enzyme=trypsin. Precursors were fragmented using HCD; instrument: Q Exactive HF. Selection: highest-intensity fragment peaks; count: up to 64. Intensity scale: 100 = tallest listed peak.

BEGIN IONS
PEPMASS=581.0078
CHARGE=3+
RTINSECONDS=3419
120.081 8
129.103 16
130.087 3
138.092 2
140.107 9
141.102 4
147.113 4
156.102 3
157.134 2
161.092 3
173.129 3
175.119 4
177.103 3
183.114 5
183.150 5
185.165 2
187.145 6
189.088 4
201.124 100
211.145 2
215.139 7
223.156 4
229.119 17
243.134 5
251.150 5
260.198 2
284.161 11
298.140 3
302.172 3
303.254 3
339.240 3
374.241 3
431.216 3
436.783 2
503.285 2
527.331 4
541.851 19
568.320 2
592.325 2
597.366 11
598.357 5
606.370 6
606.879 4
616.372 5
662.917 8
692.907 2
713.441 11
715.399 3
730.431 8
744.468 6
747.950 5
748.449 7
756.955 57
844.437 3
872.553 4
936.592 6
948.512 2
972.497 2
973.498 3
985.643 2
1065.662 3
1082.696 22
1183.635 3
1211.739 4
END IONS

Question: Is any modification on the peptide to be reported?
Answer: No, there is none to report.

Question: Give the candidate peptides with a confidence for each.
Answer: DLSTIEPLKKLENLK - secure, 99%

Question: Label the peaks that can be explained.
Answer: [(129.103, "y(1)-H2O"), (130.087, "y(1)-NH3"), (147.113, "y(1)"), (161.092, "internal-ST-CO"), (183.150, "internal-PL-CO"), (187.145, "internal-TI-CO"), (189.088, "internal-ST"), (201.124, "a(2)"), (211.145, "internal-PL"), (215.139, "internal-TI"), (229.119, "b(2)"), (243.134, "internal-IE"), (260.198, "y(2)"), (284.161, "internal-LST-H2O"), (298.140, "b(3)-H2O"), (302.172, "internal-LST"), (339.240, "internal-PLK"), (374.241, "y(3)"), (431.216, "internal-STIE"), (436.783, "y(7)++"), (503.285, "y(4)"), (541.851, "y(9)++"), (597.366, "y(10)-H2O++"), (598.357, "y(5)-H2O"), (606.370, "y(10)++"), (616.372, "y(5)"), (662.917, "y(11)++"), (713.441, "y(12)++"), (744.468, "y(6)"), (747.950, "y(13)-H2O++"), (748.449, "y(13)-NH3++"), (756.955, "y(13)++"), (872.553, "y(7)"), (985.643, "y(8)"), (1065.662, "y(9)-NH3"), (1082.696, "y(9)"), (1211.739, "y(10)")]

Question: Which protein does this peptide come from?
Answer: Acidic leucine-rich nuclear phosphoprotein 32 family member A (ANP32A, P39687), residues 102 to 116.